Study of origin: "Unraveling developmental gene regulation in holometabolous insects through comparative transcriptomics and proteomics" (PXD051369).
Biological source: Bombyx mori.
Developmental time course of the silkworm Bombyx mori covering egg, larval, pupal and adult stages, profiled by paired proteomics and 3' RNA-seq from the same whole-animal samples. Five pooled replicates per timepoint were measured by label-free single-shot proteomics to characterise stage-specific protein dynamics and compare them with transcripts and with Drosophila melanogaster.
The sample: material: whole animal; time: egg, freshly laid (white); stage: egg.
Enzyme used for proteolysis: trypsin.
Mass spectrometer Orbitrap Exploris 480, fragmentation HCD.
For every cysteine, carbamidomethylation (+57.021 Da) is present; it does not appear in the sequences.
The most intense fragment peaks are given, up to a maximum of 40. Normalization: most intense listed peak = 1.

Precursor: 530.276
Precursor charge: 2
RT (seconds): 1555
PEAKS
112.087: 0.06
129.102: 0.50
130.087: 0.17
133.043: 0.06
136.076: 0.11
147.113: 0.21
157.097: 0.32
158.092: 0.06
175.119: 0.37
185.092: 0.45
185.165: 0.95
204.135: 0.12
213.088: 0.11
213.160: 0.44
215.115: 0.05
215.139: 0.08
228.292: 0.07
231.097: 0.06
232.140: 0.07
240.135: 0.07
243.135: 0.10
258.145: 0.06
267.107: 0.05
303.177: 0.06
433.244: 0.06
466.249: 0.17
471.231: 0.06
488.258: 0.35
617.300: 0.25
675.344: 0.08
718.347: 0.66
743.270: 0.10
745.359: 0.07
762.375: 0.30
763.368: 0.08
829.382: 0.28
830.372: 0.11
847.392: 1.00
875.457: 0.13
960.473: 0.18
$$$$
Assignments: 112.087 [imm R-NH3] | 158.092 [y1-NH3] | 175.119 [y1] | 185.165 [a2] | 213.088 [internal ET-H2O] | 213.160 [b2] | 215.139 [internal LE-CO] | 231.097 [internal ET] | 243.135 [internal LE] | 303.177 [y2] | 471.231 [y4-NH3] | 488.258 [y4] | 617.300 [y5] | 718.347 [y6] | 829.382 [y7-H2O] | 830.372 [y7-NH3] | 847.392 [y7] | 960.473 [y8]
Candidates: {"VLETEGQQR": "high, 99%"}
PTMs: none | Elemental formula: C43H74N14O17 | Calculated mass: 1058.5356 Da | Matched intensity: 61% | Bond coverage: 7 of 8 | From protein: Transforming acidic coiled-coil-containing protein C-terminal domain-containing protein (A0A8R2M7A6) | Precursor neutral mass: 1058.537 Da | Order not fixed by the main ion series: G6-Q7